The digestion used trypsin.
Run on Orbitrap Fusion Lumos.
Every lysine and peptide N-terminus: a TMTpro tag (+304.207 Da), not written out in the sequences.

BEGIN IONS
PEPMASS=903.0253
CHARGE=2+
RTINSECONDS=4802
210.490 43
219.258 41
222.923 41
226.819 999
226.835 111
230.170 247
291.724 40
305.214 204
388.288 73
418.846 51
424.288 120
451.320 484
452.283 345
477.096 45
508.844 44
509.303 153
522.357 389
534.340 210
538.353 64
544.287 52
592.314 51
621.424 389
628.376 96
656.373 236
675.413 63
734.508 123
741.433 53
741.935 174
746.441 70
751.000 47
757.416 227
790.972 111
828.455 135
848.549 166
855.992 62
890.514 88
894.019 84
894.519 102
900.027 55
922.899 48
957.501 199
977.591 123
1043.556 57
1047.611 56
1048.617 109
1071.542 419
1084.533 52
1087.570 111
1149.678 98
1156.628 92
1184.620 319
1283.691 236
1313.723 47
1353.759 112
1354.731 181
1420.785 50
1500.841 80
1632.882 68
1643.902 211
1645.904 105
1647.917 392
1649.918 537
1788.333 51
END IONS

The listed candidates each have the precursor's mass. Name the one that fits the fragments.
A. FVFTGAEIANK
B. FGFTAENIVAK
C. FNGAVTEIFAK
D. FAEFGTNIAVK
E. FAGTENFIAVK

B (FGFTAENIVAK).

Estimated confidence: firm, 99%
Fragment annotation: intact tag at 305.214 | a1+ at 424.288 | y1+ at 451.320 | b1+ at 452.283 | b2+ at 509.303 | y2+ at 522.357 | y3+ at 621.424 | a3+ at 628.376 | b3+ at 656.373 | y4+ at 734.508 | b4+ at 757.416 | b5+ at 828.455 | y5+ at 848.549 | p-H2O++ at 894.019 | p-NH3++ at 894.519 | b6+ at 957.501 | y6+ at 977.591 | b7+ at 1071.542 | y8+ at 1149.678 | a8+ at 1156.628 | b8+ at 1184.620 | b9+ at 1283.691 | y10+ at 1353.759 | b10+ at 1354.731